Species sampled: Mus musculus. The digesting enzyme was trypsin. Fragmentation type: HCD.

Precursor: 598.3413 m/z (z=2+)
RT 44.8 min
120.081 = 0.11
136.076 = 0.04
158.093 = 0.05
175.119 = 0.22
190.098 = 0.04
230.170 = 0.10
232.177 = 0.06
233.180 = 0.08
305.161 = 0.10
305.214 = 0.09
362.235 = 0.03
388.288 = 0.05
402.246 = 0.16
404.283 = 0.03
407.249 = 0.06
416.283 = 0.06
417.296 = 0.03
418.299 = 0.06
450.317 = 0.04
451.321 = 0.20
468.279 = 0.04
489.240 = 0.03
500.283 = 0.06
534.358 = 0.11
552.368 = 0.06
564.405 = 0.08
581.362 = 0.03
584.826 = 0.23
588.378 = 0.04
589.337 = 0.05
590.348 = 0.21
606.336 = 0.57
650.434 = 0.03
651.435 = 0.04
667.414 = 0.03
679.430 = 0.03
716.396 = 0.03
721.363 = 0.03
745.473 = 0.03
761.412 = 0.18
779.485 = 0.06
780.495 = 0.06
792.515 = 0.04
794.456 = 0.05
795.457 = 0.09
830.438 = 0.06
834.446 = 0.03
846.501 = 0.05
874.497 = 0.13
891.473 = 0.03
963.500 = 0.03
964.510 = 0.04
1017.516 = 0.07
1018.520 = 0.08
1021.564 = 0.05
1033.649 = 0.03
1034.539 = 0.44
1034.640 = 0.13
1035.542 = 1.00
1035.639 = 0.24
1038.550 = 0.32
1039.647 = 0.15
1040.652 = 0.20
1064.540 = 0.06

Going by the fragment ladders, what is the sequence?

For the precursor at m/z 598.3413 in charge state 2+, the neutral mass is 1194.668 Da.

y series read C-terminus first; origin at water plus a proton (19.018):
y1 175.119: +156.101 = R
y(n) 606.336: +431.217 = an unassigned stretch
y(n) 721.363: +115.027 = D
y(n) 834.446: +113.083 = L/I
Taking the last y ion from MH+ leaves 361.23 = G with the terminal +304.21

b series | from N-terminus | start H+ (1.007):
b1 362.235: +361.228 = G with the terminal +304.21
b3 590.348: +228.113 = a gap that fits D + L/I, or E + V, or M + P (order open)
b(n) 761.412: +171.064 = a gap that fits G + N (order open)
b(n) 874.497: +113.085 = L/I
b(n) 1021.564: +147.067 = F
MH+ - H2O - last b ion: 156.10 = R

Combined: [TMTpro]-GLD[171.064 Da]LFR. These steps give only the mass of each gap. Leu and Ile weigh the same, so both are written L.

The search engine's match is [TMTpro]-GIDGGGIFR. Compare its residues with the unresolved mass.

GGG weighs 171.064, for the gap of 171.064.
Total: 1194.668 Da calculated, 1194.668 Da from the precursor.

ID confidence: 0.99
Identified fragments: 120.081 immonium F, 158.093 y1-NH3, 175.119 y1, 305.161 y2-NH3, 305.214 tag ion, 362.235 b1, 589.337 p-H2O++, 590.348 b3, 606.336 y6, 721.363 y7, 761.412 b6, 834.446 y8, 846.501 a7, 874.497 b7, 1021.564 b8